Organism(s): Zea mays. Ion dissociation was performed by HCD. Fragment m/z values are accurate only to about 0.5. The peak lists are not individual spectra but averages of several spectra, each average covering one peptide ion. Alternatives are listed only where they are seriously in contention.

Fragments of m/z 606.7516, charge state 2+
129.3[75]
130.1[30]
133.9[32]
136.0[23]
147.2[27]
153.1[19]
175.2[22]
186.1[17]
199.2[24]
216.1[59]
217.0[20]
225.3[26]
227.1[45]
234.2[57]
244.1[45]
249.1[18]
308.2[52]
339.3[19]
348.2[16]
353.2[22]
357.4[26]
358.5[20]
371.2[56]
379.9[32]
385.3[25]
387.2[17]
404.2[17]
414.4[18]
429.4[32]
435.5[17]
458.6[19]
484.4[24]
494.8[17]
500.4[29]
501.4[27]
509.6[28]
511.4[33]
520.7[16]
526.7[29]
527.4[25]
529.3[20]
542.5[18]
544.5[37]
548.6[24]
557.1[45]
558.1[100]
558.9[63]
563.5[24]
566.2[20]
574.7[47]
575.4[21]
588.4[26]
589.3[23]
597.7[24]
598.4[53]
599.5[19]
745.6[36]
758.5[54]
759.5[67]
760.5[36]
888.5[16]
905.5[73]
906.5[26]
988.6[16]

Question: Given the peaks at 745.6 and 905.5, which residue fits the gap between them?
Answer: The spacing of 159.9 matches cysteine (C) with carbamidomethylation, whose residue mass is 160.0.

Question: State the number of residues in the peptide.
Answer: A total of 9 residues.

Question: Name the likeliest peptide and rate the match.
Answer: C(cam)M(ox)C(cam)FNLHSK [99%]

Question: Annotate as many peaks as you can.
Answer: y1 (147.2); y2 (234.2); b2 (308.2); y3 (371.2); y4 (484.4); precursor-H2O 2+ (597.7); y5 (598.4); y5 M+1 (599.5); y6 (745.6); y7-NH3 (888.5); y7 (905.5); y7 M+1 (906.5)